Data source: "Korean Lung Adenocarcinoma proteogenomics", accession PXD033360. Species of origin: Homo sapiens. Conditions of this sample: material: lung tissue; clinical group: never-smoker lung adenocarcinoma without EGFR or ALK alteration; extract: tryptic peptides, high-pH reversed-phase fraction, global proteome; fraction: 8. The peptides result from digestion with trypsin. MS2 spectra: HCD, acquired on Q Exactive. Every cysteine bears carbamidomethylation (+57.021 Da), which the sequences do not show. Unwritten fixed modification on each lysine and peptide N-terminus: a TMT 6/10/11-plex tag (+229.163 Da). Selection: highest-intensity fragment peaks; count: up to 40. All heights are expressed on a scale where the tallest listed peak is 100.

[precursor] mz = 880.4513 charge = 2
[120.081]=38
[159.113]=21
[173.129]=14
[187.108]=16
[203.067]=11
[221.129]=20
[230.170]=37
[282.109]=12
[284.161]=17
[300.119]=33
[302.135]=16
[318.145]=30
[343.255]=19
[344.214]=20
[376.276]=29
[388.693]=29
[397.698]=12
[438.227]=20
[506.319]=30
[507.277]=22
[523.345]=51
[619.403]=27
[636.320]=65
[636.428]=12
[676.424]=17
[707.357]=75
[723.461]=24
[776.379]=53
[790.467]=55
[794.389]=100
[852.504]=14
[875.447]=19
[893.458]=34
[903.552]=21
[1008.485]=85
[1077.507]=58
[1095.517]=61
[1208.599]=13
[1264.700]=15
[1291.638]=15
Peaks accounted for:
b1 +N 344.214
b2 +Y 507.277
b3 +E 636.320
b4 +A 707.357
b5 +S 794.389
b6 +V 893.458
b7 +D 1008.485
b8 +S 1095.517
b9 +L 1208.599
b5-H2O 776.379
b6-H2O 875.447
b8-H2O 1077.507
b10-H2O 1291.638
SV-CO internal 159.113
SV internal 187.108
DS internal 203.067
SVD internal 302.135
imm F 120.081
tag ion 230.170
Best hit: NYEASVDSLTFSVV
P(correct): 99%
PTMs: only the fixed ones
Monoisotopic mass: 1758.8879 Da
Precursor mass error: +0.1 ppm
Matched intensity: 60%
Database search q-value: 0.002
Protein: Protein-glutamine gamma-glutamyltransferase 2 (TGM2, P21980)
Residues: 49-62
Species: Homo sapiens
Observed mass: 1758.888 Da
Specificity: one end was not made by the enzyme
Order taken from the database: T10-V14